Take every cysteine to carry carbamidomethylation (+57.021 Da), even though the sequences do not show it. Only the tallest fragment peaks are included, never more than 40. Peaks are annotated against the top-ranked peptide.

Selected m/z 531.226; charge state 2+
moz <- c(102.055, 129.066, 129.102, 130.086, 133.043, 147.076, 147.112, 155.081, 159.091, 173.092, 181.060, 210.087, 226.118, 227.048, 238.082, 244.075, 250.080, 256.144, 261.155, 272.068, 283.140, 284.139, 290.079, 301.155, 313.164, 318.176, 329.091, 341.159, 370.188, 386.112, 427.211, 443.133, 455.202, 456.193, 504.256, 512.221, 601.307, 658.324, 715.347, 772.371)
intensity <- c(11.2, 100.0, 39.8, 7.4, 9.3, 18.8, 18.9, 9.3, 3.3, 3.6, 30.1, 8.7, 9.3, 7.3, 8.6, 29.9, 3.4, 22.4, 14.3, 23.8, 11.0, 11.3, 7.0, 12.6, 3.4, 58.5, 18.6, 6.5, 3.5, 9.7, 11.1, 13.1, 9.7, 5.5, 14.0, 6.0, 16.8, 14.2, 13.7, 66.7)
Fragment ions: 102.055 -> a(1), 129.102 -> y(1)-H2O, 130.086 -> y(1)-NH3, 133.043 -> immonium C(cam), 147.112 -> y(1), 155.081 -> int(GP), 159.091 -> immonium W, 256.144 -> int(PW-CO), 261.155 -> y(2), 272.068 -> b(2)-H2O, 284.139 -> int(PW), 290.079 -> b(2), 301.155 -> y(5)²⁺, 318.176 -> y(3), 329.091 -> b(3)-H2O, 341.159 -> int(GPW), 386.112 -> b(4)-H2O, 443.133 -> b(5)-H2O, 455.202 -> int(PWGN), 504.256 -> y(4), 601.307 -> y(5), 658.324 -> y(6), 715.347 -> y(7), 772.371 -> y(8)
Leading candidate: ECGGGPWGNK
Match confidence: 0.99
Molecular formula: C44H64N14O15S
Calculated mass: 1060.4396 Da
Explained intensity: 62%
Residues whose order the peaks leave open: E1-C2

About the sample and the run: Species: Homo sapiens. Sample conditions: run type: fraction series; strain: MHCC97H; material: cells; health: hepatocellular carcinoma; method: Q Exactive, data-dependent LC-MS/MS. Fragmentation was done with HCD.